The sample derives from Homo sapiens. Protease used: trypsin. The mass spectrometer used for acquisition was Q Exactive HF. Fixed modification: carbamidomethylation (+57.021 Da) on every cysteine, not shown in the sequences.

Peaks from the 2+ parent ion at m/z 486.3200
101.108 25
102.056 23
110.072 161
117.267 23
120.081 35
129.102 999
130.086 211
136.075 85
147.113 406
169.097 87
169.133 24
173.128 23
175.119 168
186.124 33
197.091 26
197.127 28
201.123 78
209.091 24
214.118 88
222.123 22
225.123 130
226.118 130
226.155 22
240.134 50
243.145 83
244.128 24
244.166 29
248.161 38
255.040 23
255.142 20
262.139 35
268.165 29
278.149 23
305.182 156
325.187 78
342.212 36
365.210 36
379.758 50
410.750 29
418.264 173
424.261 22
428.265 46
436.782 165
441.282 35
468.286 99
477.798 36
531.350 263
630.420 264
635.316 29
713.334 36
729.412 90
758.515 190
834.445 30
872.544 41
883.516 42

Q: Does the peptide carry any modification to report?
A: None.

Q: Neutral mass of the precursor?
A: Applying (m/z − 1.00728) × 2 yields 970.625 Da.

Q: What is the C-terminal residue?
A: K, that is, lysine.

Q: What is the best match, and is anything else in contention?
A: VNKVIIGTK - 90%

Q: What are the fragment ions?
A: 101.11: imm. K, 129.10: y1-H2O, 130.09: y1-NH3, 147.11: y1, 186.12: a2, 197.09: b2-NH3, 201.12: y4-NH3++, 214.12: b2, 243.15: NK internal, 248.16: y2, 305.18: y3, 325.19: b3-NH3, 342.21: b3, 379.76: y7++, 418.26: y4, 424.26: b4-NH3, 428.27: y8-NH3++, 436.78: y8++, 441.28: b4, 477.80: parent-NH3++, 531.35: y5, 630.42: y6, 758.52: y7, 872.54: y8

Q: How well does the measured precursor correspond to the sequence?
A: The m/z calculates to 486.3160, so the error is +8.2 ppm.

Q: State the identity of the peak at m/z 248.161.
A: That peak, m/z 248.161, is y2: the last 2 residues (TK), charge 1+.